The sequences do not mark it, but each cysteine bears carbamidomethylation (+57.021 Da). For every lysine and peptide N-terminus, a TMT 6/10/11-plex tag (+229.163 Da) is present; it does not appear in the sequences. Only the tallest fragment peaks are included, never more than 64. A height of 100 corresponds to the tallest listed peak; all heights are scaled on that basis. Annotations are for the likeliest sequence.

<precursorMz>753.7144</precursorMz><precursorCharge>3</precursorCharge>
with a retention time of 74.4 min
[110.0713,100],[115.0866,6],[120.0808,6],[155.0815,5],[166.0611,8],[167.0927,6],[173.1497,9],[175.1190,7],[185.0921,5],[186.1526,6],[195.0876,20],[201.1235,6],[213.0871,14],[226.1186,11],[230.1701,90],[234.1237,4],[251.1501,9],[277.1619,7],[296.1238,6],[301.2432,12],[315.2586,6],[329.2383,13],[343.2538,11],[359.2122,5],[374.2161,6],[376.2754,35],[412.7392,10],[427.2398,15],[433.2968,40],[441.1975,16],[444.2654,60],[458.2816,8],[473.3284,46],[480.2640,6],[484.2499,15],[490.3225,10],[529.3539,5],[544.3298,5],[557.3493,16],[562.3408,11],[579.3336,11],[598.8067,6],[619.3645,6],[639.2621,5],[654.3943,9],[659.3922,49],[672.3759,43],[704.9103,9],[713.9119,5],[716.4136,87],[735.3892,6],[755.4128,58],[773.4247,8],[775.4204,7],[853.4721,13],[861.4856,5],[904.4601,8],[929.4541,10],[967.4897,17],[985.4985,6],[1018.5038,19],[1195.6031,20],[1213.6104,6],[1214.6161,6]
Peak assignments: y1 at 376.2754, y2 at 433.2968, y3 at 562.3408, y4 at 659.3922, y5 at 716.4136, y6 at 853.4721, y6^2+ at 427.2398, b1 at 329.2383, b2 at 444.2654, b3 at 557.3493, b4 at 672.3759, y3-H2O at 544.3298, b5-H3PO4 at 755.4128, b7-H3PO4 at 967.4897, b9-H3PO4 at 1195.6031, a1 at 301.2432, a3 at 529.3539, internal GP at 155.0815, internal HG-CO at 167.0927, internal PD-CO at 185.0921, internal HG at 195.0876, internal PD at 213.0871, internal IH at 251.1501, internal PDID at 441.1975, imm. H at 110.0713, intact tag at 230.1701
Best candidate: VDIDT[Phospho]PDIDIHGPEGK [99%]
PTMs: phosphorylation on T5
Formula: C90[13C]8H158N21[15N]2O35P
Calculated monoisotopic mass: 2258.1237 Da
Mass error: -1.0 ppm
Matched intensity: 70%
Bonds covered: 10 of 15
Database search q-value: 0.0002
Protein match: Neuroblast differentiation-associated protein AHNAK (AHNAK, Q09666)
Protein positions: 4096-4111
Precursor neutral mass: 2258.121 Da

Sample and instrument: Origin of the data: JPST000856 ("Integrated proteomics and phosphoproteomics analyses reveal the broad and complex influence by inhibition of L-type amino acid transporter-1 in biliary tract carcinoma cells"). The biological material was derived from Homo sapiens. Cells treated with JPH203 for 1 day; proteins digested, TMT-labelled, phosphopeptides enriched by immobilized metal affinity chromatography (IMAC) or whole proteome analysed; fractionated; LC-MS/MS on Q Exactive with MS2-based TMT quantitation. Sample details: strain: HuCCT1; material: biliary tract cancer cells; extract: IMAC phosphopeptide enrichment. Proteins were digested with trypsin. Spectrometer: Q Exactive.